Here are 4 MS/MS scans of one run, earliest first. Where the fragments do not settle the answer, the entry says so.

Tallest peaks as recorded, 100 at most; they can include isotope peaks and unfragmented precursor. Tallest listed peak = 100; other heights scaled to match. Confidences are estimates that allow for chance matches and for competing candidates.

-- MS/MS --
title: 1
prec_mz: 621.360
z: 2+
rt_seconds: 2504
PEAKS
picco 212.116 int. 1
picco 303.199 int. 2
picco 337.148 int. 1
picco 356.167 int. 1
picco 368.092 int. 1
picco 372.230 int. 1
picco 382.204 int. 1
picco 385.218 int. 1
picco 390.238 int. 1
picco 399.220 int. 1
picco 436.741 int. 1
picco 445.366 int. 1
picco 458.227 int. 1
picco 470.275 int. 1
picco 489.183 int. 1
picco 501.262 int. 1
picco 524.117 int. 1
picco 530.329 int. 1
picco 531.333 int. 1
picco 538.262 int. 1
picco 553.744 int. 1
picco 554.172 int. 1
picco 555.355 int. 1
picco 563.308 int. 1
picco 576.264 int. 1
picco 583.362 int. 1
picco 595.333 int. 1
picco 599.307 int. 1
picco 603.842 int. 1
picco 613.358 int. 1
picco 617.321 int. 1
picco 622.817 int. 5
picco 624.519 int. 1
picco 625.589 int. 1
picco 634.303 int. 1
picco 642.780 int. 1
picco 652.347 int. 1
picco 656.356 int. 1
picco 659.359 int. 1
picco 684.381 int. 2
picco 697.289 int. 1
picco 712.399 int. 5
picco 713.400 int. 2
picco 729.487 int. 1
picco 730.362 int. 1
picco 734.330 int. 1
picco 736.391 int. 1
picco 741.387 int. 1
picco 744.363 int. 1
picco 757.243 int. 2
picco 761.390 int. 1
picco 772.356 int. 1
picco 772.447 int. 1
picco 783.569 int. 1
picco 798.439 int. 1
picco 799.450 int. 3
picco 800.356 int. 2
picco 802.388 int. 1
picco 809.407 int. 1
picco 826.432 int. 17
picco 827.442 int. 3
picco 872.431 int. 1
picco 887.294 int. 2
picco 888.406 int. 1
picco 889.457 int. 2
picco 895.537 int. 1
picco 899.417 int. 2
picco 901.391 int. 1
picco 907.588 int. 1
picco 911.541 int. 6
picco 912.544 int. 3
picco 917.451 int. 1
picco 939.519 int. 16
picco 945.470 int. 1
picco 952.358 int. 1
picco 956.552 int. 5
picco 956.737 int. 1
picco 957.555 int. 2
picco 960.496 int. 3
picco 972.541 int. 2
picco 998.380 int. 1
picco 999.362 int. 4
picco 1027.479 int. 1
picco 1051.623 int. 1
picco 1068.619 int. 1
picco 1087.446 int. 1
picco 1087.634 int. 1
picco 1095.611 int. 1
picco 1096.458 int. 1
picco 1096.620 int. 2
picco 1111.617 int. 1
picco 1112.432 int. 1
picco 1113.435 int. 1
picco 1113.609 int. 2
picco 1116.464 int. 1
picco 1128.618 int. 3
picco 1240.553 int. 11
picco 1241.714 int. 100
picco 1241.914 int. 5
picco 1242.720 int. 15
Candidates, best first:
1. LRAEIENIK[Formyl]K 70%
2. LRAEIENIKK[Formyl] 20%
These differ only in where the modification sits.
What each peak is (best match): y2 = 303.20, y4 = 530.33, y5 = 659.36, y6 = 772.45, y8 = 972.54, y9 = 1128.62, b4 = 470.28, b5 = 583.36, b6 = 712.40, b7 = 826.43, b8 = 939.52, b9 = 1095.61, y9-NH3 = 1111.62, b7-NH3 = 809.41, a5 = 555.36, a7 = 798.44, precursor = 1241.71, y4 isotope = 531.33, b6 isotope = 713.40, b7 isotope = 827.44, precursor isotope = 1242.72

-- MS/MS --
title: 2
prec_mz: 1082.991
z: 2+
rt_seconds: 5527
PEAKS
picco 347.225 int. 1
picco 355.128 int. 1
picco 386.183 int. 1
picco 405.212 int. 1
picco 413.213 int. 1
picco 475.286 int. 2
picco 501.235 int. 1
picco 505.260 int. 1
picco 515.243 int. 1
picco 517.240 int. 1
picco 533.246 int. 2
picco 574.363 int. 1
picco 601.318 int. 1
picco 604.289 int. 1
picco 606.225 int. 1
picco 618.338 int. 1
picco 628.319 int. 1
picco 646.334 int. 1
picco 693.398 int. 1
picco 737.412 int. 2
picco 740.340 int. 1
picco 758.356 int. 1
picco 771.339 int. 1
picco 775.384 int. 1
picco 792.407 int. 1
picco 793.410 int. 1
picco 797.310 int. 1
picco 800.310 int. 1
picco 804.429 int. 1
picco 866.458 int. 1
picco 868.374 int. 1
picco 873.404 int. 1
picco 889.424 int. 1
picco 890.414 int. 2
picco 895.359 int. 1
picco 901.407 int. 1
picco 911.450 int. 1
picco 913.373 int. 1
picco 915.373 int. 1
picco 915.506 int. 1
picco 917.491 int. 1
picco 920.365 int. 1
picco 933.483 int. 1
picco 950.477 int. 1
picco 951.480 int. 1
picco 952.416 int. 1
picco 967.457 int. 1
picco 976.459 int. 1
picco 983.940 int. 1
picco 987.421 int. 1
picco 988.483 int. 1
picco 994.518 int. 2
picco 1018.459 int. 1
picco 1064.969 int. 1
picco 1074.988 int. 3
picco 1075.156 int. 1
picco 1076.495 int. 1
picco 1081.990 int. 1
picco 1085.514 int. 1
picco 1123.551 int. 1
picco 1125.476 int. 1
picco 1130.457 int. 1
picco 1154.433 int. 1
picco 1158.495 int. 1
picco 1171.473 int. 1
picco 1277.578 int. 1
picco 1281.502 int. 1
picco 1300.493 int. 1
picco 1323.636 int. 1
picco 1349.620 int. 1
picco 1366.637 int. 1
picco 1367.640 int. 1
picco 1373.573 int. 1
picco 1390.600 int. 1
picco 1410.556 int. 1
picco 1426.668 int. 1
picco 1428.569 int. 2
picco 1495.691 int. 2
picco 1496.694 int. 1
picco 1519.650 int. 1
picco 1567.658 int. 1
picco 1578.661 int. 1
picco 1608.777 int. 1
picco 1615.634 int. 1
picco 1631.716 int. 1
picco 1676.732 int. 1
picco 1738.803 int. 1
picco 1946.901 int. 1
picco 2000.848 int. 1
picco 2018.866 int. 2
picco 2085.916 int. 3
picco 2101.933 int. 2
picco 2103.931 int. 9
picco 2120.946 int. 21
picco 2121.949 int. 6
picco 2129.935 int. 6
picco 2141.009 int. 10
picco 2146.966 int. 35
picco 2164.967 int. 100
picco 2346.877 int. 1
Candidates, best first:
1. QAWFIENEEQEYVQTVK and an aluminium ion in place of three protons (+23.958 Da), position not fixed by the fragments 40%
What each peak is: y3 = 347.23, y4 = 475.29, y5 = 574.36, y6 = 737.41, y7 = 866.46, y8 = 994.52, y9 = 1123.55, y11 = 1390.60, y12 = 1519.65, y14++ = 890.41, b3 = 386.18, b4 = 533.25, b5 = 646.33, b6 = 775.38, b7 = 889.42, b9 = 1171.47, b11 = 1428.57, b16 = 2018.87, y11-NH3 = 1373.57, b4-H2O = 515.24, b5-H2O = 628.32, b6-NH3 = 758.36, b9-NH3 = 1154.43, b10-H2O = 1281.50, b11-H2O = 1410.56, b16-H2O = 2000.85, a5 = 618.34, precursor = 2164.97

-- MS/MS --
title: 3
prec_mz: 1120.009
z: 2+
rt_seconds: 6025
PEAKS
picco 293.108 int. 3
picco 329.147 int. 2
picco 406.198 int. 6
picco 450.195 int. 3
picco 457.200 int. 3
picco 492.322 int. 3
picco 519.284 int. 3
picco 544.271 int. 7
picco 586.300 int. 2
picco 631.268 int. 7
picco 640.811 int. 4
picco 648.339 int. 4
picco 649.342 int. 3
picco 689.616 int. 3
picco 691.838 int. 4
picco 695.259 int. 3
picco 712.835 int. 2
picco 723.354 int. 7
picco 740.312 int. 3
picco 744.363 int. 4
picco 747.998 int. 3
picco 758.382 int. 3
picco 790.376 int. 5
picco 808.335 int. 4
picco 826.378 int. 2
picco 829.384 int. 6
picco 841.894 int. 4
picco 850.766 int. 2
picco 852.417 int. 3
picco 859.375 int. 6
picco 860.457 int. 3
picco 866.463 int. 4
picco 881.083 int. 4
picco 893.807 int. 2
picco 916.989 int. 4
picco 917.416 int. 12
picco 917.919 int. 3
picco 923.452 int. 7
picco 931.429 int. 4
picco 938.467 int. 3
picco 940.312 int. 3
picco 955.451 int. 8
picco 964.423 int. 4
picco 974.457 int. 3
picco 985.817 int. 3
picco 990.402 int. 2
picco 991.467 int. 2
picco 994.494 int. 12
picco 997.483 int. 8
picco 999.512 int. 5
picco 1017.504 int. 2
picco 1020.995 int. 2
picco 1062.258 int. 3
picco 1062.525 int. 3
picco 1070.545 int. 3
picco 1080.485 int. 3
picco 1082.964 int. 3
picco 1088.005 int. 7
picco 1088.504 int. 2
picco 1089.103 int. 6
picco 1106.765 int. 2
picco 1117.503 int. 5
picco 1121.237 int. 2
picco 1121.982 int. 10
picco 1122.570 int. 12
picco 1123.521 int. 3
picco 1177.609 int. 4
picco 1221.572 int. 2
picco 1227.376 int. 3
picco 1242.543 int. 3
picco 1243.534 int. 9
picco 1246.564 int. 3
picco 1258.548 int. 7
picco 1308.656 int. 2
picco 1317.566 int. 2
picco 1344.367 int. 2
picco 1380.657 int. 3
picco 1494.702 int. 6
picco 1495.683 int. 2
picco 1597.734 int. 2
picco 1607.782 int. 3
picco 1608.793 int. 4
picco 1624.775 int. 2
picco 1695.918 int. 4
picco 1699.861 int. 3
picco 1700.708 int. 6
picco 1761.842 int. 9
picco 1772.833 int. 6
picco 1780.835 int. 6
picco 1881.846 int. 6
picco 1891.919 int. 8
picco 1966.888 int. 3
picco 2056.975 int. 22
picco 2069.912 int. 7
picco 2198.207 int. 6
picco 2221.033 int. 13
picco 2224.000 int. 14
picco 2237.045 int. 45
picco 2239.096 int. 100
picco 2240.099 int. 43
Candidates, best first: unassigned

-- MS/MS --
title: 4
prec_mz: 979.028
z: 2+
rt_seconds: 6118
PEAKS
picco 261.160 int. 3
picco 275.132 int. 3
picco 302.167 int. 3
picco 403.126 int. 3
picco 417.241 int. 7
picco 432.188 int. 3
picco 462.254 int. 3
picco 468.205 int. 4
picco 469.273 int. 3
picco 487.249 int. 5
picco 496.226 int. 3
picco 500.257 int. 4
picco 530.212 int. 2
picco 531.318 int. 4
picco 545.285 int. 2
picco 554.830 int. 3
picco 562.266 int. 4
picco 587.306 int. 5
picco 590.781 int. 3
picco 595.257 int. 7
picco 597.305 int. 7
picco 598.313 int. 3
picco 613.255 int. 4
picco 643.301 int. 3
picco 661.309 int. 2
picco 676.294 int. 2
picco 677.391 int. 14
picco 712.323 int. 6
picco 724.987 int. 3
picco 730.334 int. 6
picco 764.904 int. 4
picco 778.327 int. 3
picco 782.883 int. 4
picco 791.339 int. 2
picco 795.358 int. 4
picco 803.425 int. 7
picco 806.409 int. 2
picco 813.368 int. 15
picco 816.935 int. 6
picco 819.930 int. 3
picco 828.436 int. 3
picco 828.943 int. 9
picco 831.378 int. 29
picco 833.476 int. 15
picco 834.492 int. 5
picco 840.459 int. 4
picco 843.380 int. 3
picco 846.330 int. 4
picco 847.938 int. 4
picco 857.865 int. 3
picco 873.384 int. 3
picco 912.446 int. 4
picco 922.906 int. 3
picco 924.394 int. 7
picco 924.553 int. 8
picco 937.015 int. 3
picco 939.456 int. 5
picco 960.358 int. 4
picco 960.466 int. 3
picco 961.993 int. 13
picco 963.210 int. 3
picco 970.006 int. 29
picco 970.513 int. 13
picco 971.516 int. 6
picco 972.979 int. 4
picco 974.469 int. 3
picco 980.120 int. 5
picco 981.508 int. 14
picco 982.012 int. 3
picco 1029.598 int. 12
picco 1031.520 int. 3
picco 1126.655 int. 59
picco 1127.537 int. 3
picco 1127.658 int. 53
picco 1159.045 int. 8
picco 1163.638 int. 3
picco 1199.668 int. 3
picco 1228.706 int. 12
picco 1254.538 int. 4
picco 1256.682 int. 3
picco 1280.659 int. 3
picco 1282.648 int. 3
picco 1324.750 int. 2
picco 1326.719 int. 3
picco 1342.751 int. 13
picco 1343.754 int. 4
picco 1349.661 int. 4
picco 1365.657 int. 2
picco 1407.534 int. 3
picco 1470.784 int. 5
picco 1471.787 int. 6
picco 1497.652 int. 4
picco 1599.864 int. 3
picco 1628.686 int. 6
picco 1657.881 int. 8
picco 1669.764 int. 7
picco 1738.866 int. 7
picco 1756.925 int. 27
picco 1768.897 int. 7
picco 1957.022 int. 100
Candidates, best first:
1. SITGQGADTPPVGVFIIER 99%
Modified residues: none
Specificity: one end was not made by the enzyme
Residues the ladder does not order: S1-I2, G4-Q5, G6-A7, P11-V12, G13-V14, F15-I16, I17-R19
What each peak is: y3 = 417.24, y5 = 677.39, y7 = 833.48, y9 = 1029.60, y10 = 1126.66, y12 = 1342.75, y14 = 1470.78, y16++ = 828.44, y17 = 1756.93, b3 = 302.17, b5 = 487.25, b8 = 730.33, b9 = 831.38, b14 = 1280.66, y10-H2O++ = 554.83, y12-H2O = 1324.75, y16-NH3++ = 819.93, b7-H2O = 597.31, b8-H2O = 712.32, b9-H2O = 813.37, precursor-H2O++ = 970.01, precursor = 1957.02, b7-H2O isotope = 598.31, precursor-H2O++ isotope = 970.51, y10 isotope = 1127.66, y12 isotope = 1343.75, y14 isotope = 1471.79

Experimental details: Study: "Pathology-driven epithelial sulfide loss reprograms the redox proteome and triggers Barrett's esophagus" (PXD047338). The analysed material came from Homo sapiens. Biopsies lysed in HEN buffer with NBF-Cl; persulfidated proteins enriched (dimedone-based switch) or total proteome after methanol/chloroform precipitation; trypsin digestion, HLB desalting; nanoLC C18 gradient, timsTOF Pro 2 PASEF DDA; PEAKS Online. Experimental condition: material: esophageal biopsy. Proteolytic enzyme: trypsin. Instrument = timsTOF Pro 2.